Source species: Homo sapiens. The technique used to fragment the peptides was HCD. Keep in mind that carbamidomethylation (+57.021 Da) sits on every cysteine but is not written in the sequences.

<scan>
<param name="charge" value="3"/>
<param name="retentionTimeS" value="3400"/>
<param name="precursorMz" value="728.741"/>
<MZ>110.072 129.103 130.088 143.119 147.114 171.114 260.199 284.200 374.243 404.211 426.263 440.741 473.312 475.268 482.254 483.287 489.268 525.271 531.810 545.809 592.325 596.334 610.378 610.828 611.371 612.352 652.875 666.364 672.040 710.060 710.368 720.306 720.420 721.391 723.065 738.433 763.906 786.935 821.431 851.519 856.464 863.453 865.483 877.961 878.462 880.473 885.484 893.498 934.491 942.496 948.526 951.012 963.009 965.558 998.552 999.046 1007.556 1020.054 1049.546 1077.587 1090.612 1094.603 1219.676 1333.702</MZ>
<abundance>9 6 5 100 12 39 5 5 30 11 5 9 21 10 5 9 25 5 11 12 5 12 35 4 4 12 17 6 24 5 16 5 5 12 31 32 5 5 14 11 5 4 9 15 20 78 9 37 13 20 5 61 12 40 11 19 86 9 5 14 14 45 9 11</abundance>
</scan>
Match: GILDGRPGNPLQ[Deamidated]NLQHVNLK
Probability correct: 0.95
Molecular formula: C95H158N30O29; Calculated monoisotopic mass: 2183.1811 Da; Backbone bonds with an ion: 15 of 19; Protein's organism: Homo sapiens; Neutral mass: 2183.201 Da; Residues whose order the peaks leave open: G1-I2, G5-R6, P7-N9
Annotated peaks: 110.07 immonium H, 129.10 y(1)-H2O, 130.09 y(1)-NH3, 143.12 a(2), 147.11 y(1), 171.11 b(2), 260.20 y(2), 284.20 b(3), 374.24 y(3), 426.26 y(7)^2, 440.74 b(9)^2, 473.31 y(4), 483.29 y(8)^2, 489.27 b(10)^2, 545.81 b(11)^2, 610.38 y(5), 612.35 b(6), 652.88 y(11)^2, 672.04 y(18)^3, 723.07 p-NH3^3, 738.43 y(6), 786.94 y(14)^2, 851.52 y(7), 856.46 b(16)^2, 863.45 b(9)-NH3, 880.47 b(9), 893.50 y(16)^2, 942.50 y(17)-NH3^2, 948.53 y(8)-NH3, 951.01 y(17)^2, 963.01 b(18)^2, 965.56 y(8), 998.55 y(18)-H2O^2, 999.05 y(18)-NH3^2, 1007.56 y(18)^2, 1077.59 y(9)-NH3, 1090.61 b(11), 1094.60 y(9), 1333.70 b(13)